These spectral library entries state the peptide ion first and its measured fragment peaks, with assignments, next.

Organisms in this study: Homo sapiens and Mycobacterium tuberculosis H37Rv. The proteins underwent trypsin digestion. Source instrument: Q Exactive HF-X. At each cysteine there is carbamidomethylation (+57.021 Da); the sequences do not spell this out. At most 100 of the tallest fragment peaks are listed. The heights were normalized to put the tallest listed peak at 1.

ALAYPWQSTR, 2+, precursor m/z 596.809
<pre>
	Peak: 102.055 / 0.033
	Peak: 110.071 / 0.056
	Peak: 110.432 / 0.014
	Peak: 120.081 / 0.073
	Peak: 127.087 / 0.026
	Peak: 129.102 / 0.058
	Peak: 130.065 / 0.022
	Peak: 130.086 / 0.019
	Peak: 136.076 / 0.275 <Y immonium>
	Peak: 139.881 / 0.015
	Peak: 147.113 / 0.035
	Peak: 148.076 / 0.014
	Peak: 155.081 / 0.054
	Peak: 157.133 / 0.328 <a2>
	Peak: 159.091 / 0.018 <W immonium>
	Peak: 169.097 / 0.017
	Peak: 169.134 / 0.014
	Peak: 175.119 / 0.098 <y1>
	Peak: 183.113 / 0.018
	Peak: 185.128 / 0.477 <b2>
	Peak: 185.165 / 0.017
	Peak: 189.933 / 0.015
	Peak: 197.129 / 0.032
	Peak: 202.218 / 0.016
	Peak: 207.112 / 0.110 <internal AY-CO>
	Peak: 211.144 / 0.060
	Peak: 212.103 / 0.016
	Peak: 215.139 / 0.040
	Peak: 216.034 / 0.028
	Peak: 226.117 / 0.015
	Peak: 227.282 / 0.016
	Peak: 231.507 / 0.016
	Peak: 235.107 / 0.021 <internal AY>
	Peak: 242.151 / 0.024
	Peak: 244.093 / 0.016
	Peak: 245.129 / 0.015
	Peak: 249.123 / 0.019
	Peak: 256.143 / 0.020 <internal PW-CO>
	Peak: 256.148 / 0.018
	Peak: 256.165 / 0.389 <b3>
	Peak: 262.150 / 0.045
	Peak: 267.163 / 0.017
	Peak: 270.108 / 0.271
	Peak: 272.170 / 0.019
	Peak: 275.174 / 0.018
	Peak: 277.118 / 0.037
	Peak: 279.890 / 0.014
	Peak: 284.139 / 0.042 <internal PW>
	Peak: 303.170 / 0.029
	Peak: 305.113 / 0.039
	Peak: 312.192 / 0.018
	Peak: 324.913 / 0.015
	Peak: 339.169 / 0.018 <y5++>
	Peak: 341.181 / 0.088
	Peak: 348.193 / 0.020 <internal LAY>
	Peak: 358.091 / 0.014
	Peak: 363.199 / 0.023 <y3>
	Peak: 369.176 / 0.041
	Peak: 374.207 / 0.022
	Peak: 387.698 / 0.232 <y6++>
	Peak: 391.234 / 0.044
	Peak: 399.209 / 0.044
	Peak: 404.223 / 0.028
	Peak: 412.197 / 0.033 <internal PWQ>
	Peak: 434.155 / 0.031
	Peak: 439.672 / 0.015
	Peak: 448.984 / 0.016
	Peak: 469.229 / 0.040 <y7++>
	Peak: 474.229 / 0.021 <y4-NH3>
	Peak: 478.249 / 0.015
	Peak: 488.248 / 0.023
	Peak: 491.257 / 0.063 <y4>
	Peak: 512.294 / 0.034
	Peak: 516.250 / 0.018
	Peak: 517.309 / 0.030
	Peak: 623.825 / 0.018
	Peak: 645.367 / 0.050
	Peak: 675.357 / 0.068
	Peak: 676.360 / 0.105
	Peak: 676.415 / 0.020
	Peak: 677.280 / 0.017
	Peak: 677.334 / 0.096 <y5>
	Peak: 692.266 / 0.016
	Peak: 757.365 / 0.028 <y6-NH3>
	Peak: 758.453 / 0.033
	Peak: 774.388 / 1.000 <y6>
	Peak: 808.375 / 0.026
	Peak: 822.426 / 0.086
	Peak: 823.430 / 0.226
	Peak: 824.815 / 0.018
	Peak: 887.492 / 0.035
	Peak: 922.497 / 0.068
	Peak: 923.488 / 0.018
	Peak: 937.450 / 0.184 <y7>
	Peak: 1008.487 / 0.292 <y8>
	Peak: 1037.518 / 0.051
	Peak: 1059.990 / 0.016
	Peak: 1083.614 / 0.022
	Peak: 1094.543 / 0.138
	Peak: 1112.586 / 0.020
</pre>
Conf.: confident

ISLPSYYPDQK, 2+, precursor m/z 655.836
<pre>
	Peak: 100.816 / 0.030
	Peak: 101.071 / 0.078 <Q immonium>
	Peak: 102.055 / 0.039
	Peak: 110.071 / 0.075
	Peak: 112.049 / 0.031
	Peak: 115.670 / 0.027
	Peak: 120.081 / 0.094
	Peak: 126.241 / 0.029
	Peak: 129.102 / 0.274 <y1-H2O>
	Peak: 130.065 / 0.040
	Peak: 130.086 / 0.049 <y1-NH3>
	Peak: 133.061 / 0.096
	Peak: 136.076 / 0.150 <Y immonium>
	Peak: 138.195 / 0.031
	Peak: 142.987 / 0.035
	Peak: 147.113 / 0.107 <y1>
	Peak: 155.118 / 0.036
	Peak: 157.098 / 0.073 <internal PS-CO>
	Peak: 158.093 / 0.041
	Peak: 167.082 / 0.037 <internal PS-H2O>
	Peak: 173.129 / 0.182 <a2>
	Peak: 175.119 / 0.080
	Peak: 183.113 / 0.177 <b2-H2O>
	Peak: 183.149 / 0.073 <internal LP-CO>
	Peak: 185.092 / 0.156 <internal PS>
	Peak: 187.107 / 0.031
	Peak: 194.717 / 0.029
	Peak: 197.128 / 0.031
	Peak: 201.124 / 0.422 <b2>
	Peak: 205.211 / 0.030
	Peak: 205.572 / 0.031
	Peak: 211.144 / 0.030 <internal LP>
	Peak: 218.683 / 0.034
	Peak: 226.547 / 0.036
	Peak: 231.098 / 0.040
	Peak: 257.160 / 0.165 <y2-H2O>
	Peak: 258.145 / 0.206 <y2-NH3>
	Peak: 259.462 / 0.038
	Peak: 265.305 / 0.035
	Peak: 275.171 / 0.284 <y2>
	Peak: 276.154 / 0.040
	Peak: 296.197 / 0.238 <b3-H2O>
	Peak: 298.176 / 0.040 <internal SLP>
	Peak: 321.702 / 0.036
	Peak: 330.144 / 0.057 <internal PSY-H2O>
	Peak: 341.145 / 0.066 <internal PDQ>
	Peak: 348.155 / 0.129 <internal PSY>
	Peak: 469.243 / 0.044 <y4-H2O>
	Peak: 470.224 / 0.042 <y4-NH3>
	Peak: 483.224 / 0.114
	Peak: 487.251 / 0.952 <y4>
	Peak: 493.208 / 0.042
	Peak: 499.234 / 0.589 <y8++>
	Peak: 511.217 / 0.158 <internal PSYY>
	Peak: 524.755 / 0.044
	Peak: 533.244 / 0.049
	Peak: 539.214 / 0.037 <internal YYPD>
	Peak: 562.184 / 0.041
	Peak: 565.258 / 0.042
	Peak: 616.379 / 0.111
	Peak: 623.252 / 0.042
	Peak: 625.197 / 0.037
	Peak: 650.314 / 0.271 <y5>
	Peak: 723.299 / 0.150 <internal PSYYPD>
	Peak: 729.463 / 0.042
	Peak: 753.613 / 0.035
	Peak: 755.850 / 0.035
	Peak: 813.378 / 0.257 <y6>
	Peak: 828.292 / 0.036
	Peak: 851.360 / 0.057
	Peak: 900.408 / 0.403 <y7>
	Peak: 972.540 / 0.060
	Peak: 979.447 / 0.043 <y8-H2O>
	Peak: 997.461 / 1.000 <y8>
	Peak: 1000.486 / 0.037
	Peak: 1111.555 / 0.039
	Peak: 1113.724 / 0.046
	Peak: 1197.574 / 0.077 <y10>
</pre>
Conf.: confident